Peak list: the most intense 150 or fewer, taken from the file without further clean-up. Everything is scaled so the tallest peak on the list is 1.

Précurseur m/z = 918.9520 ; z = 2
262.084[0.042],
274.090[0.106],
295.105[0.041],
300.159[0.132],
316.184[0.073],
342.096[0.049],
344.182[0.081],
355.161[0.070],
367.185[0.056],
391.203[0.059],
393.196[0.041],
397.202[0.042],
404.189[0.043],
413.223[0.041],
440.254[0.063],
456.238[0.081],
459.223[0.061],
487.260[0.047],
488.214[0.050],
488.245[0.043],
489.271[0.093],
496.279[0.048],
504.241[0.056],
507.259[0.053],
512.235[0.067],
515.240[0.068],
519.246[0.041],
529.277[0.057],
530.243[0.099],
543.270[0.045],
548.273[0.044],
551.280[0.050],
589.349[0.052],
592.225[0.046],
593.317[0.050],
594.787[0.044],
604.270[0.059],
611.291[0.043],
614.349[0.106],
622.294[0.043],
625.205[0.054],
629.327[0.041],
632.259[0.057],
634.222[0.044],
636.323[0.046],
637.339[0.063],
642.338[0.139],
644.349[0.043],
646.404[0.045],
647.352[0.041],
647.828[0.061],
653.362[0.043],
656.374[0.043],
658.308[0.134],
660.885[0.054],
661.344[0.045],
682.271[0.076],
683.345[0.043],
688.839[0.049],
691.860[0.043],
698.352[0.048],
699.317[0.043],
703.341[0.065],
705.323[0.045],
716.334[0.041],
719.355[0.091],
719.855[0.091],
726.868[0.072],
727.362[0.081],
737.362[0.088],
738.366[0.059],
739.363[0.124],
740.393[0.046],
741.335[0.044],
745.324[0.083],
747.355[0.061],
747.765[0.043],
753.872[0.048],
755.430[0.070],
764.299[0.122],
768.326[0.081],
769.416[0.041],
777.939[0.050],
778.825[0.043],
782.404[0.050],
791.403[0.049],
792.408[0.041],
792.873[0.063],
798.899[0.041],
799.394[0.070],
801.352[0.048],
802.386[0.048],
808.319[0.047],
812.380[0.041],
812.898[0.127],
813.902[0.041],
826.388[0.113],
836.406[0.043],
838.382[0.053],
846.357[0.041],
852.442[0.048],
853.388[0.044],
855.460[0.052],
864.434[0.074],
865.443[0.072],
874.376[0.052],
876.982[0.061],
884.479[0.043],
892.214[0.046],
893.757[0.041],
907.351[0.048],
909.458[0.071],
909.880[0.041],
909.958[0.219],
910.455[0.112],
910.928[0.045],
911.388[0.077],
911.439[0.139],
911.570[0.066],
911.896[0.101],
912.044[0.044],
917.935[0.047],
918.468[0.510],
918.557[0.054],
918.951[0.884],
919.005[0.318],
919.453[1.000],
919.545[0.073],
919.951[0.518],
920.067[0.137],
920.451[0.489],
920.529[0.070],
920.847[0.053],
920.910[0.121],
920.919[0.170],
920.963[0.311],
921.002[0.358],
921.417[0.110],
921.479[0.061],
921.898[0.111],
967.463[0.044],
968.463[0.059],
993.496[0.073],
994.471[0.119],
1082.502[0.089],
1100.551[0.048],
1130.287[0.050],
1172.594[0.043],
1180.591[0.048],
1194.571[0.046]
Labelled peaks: no assignments
Top candidate: unknown
Neutral mass: 1835.889 Da

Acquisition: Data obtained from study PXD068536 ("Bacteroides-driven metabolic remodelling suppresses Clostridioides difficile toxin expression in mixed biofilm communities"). Source species: Phocaeicola dorei CL02T00C15. Biofilms in SAB+ medium under anaerobic conditions; tryptic digestion; label-free nanoLC (C18 PepSep) coupled to timsTOF Pro in DDA-PASEF mode. Experimental condition: strain: CL02T00C15; medium: SAB+ broth. Proteolytic enzyme: trypsin. MS instrument: timsTOF Pro.